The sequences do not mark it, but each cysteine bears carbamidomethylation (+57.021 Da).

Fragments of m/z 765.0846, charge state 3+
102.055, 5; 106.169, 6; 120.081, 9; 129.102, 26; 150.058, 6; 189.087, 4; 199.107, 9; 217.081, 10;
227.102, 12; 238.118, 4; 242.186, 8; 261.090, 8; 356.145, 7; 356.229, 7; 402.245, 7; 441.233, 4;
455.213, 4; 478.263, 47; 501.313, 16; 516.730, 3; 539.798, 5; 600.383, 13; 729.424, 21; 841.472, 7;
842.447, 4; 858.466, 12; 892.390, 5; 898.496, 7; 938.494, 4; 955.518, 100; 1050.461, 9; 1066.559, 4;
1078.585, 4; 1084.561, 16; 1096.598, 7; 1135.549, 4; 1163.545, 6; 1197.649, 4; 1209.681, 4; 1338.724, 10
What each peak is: 402.25 is y3 +NRL | 501.31 is y4 +V | 600.38 is y5 +V | 729.42 is y6 +E | 858.47 is y7 +E | 955.52 is y8 +P | 478.26 is y8 2+ | 1084.56 is y9 +E | 1197.65 is y10 +L | 242.19 is b2 +IK | 356.23 is b3 +N | 841.47 is b8 | 898.50 is b9 +G | 1096.60 is b11 +PT | 1209.68 is b12 +L | 1338.72 is b13 +E | 938.49 is y8-NH3 | 1066.56 is y9-H2O | 1078.59 is b11-H2O | 539.80 is b11-H2O 2+ | 189.09 is int ST | 199.11 is int PT | 227.10 is int EP | 356.15 is int EPE | 441.23 is int PTLE | 455.21 is int PEEV | 102.06 is Imm-E
Putative IDs:
1) IKNPSTSLGPTLEPEEVVNRL | 99%
Chemical formula: C100H169N27O34; Bonds covered: 12 of 20; Species: Homo sapiens

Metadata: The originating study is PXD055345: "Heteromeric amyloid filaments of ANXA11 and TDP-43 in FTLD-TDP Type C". Sample source (organism): Homo sapiens. Sample conditions: material: prefrontal cortex, sarkosyl-insoluble filament extract; clinical group: FTLD-TDP type C; extract: sarkosyl-insoluble, chymotrypsin digest; fraction: 4. Protein cleavage by chymotrypsin. The fragmentation method was HCD, and the measurements were made on Q Exactive Plus.